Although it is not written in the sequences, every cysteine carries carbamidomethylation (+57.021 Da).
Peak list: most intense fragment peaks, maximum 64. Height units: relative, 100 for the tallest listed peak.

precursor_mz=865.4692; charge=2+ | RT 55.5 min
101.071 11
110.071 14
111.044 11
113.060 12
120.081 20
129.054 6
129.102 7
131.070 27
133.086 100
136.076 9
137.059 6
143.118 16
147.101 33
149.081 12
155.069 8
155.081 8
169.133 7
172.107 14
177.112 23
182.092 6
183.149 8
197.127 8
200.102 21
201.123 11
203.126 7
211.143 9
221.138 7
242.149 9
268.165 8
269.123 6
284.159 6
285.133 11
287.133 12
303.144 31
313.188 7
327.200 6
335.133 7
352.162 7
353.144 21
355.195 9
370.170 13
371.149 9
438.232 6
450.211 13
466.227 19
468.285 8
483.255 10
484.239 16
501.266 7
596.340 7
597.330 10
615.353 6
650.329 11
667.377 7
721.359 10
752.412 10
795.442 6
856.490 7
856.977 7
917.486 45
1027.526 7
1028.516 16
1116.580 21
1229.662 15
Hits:
#1 QASTLLAQPVASLFHF | 0.99
Molecular formula: C81H124N20O22
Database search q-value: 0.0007
Cleavage: one end was not made by the enzyme
Fragment ions: 303.144 y2+, 450.211 y3+, 650.329 y5+, 721.359 y6+, 917.486 y8+, 1116.580 y10+, 1229.662 y11+, 200.102 b2+, 287.133 b3+, 501.266 b5+, 285.133 y2-H2O+, 1027.526 y9-H2O+, 1028.516 y9-NH3+, 182.092 b2-H2O+, 269.123 b3-H2O+, 370.170 b4-H2O+, 483.255 b5-H2O+, 484.239 b5-NH3+, 596.340 b6-H2O+, 667.377 b7-H2O+, 795.442 b8-H2O+, 101.071 a1+, 172.107 a2+, 169.133 PV-CO internal, 197.127 PV internal, 201.123 SL internal, 268.165 PVA internal, 313.188 LAQ internal, 355.195 PVAS internal, 110.071 imm H, 120.081 imm F

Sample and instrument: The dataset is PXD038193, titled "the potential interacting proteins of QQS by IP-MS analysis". Sample origin: Arabidopsis thaliana. Sample details: material: anthers; time: flower stage 12-15; genotype: QQS overexpression (35S:QQS-Flag); extract: anti-FLAG immunoprecipitation. Proteolytic enzyme: trypsin. Which instrument and fragmentation? LTQ and HCD.